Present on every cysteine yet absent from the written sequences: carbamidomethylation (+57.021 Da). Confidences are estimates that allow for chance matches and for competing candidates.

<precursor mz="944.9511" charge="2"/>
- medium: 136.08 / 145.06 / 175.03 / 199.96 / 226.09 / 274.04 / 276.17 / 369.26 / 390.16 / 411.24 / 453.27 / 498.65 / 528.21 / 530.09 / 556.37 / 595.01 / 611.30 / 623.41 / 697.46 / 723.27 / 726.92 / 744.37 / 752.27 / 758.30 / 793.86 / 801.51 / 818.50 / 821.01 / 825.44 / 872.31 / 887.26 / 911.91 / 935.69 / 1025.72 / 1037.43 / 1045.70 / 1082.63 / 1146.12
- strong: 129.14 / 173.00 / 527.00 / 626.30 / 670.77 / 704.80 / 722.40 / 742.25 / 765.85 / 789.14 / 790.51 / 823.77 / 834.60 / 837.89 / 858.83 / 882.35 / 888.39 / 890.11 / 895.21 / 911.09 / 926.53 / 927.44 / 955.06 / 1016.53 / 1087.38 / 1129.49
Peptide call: TAADSPQMAQVYVHNTR
Confidence: 0.99
Modified residues: none
Precursor mass error: -1.1 ppm
Intensity explained: 37%
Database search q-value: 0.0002
Residues whose order the peaks leave open: T1-A2, P6-M8
Peaks accounted for: 722.40 y12(2+) | 527.00 y4 | 789.14 y6 | 173.00 b2 | 1016.53 y8 | 1087.38 y9 | 765.85 y13(2+) | 888.39 y7 | 858.83 y15(2+) | 626.30 y5 | 823.77 y14(2+) | 175.03 y1 | 935.69 p-H2O(2+) | 390.16 y3 | 276.17 y2 | 226.09 b3-H2O | 136.08 Imm-Y | 145.06 a2

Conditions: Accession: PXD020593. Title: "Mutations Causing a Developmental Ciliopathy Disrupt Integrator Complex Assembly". Organisms in this study: Drosophila melanogaster and Homo sapiens. The enzyme used for digestion was trypsin. The experiment used Orbitrap Fusion as its mass spectrometer. Fragment m/z values are accurate only to about 0.5.